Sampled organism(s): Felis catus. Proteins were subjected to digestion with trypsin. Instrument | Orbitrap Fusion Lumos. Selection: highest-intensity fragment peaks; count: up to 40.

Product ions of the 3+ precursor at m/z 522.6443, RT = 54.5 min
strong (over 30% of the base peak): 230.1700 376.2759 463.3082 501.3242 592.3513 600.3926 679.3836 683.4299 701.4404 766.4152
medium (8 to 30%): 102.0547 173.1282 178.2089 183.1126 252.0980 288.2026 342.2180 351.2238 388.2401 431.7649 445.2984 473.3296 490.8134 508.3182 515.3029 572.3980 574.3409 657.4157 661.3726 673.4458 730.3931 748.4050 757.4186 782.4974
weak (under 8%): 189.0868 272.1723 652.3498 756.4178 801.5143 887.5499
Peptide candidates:
1. [TMT6plex]-GTIVTVSSESK[TMT6plex]	50%
2. [TMT6plex]-GTLVTVSSESK[TMT6plex]	50%
Leucine and isoleucine cannot be told apart here.
Neutral mass: 1564.911 Da
Assignments (top candidate):
376.2759  y1+
463.3082  y2+
592.3513  y3+
679.3836  y4+
766.4152  y5+
388.2401  b2+
501.3242  b3+
600.3926  b4+
701.4404  b5+
445.2984  y2-H2O+
574.3409  y3-H2O+
661.3726  y4-H2O+
748.4050  y5-H2O+
683.4299  b5-H2O+
782.4974  b6-H2O+
473.3296  a3+
572.3980  a4+
673.4458  a5+
102.0547  imm. E
230.1700  intact tag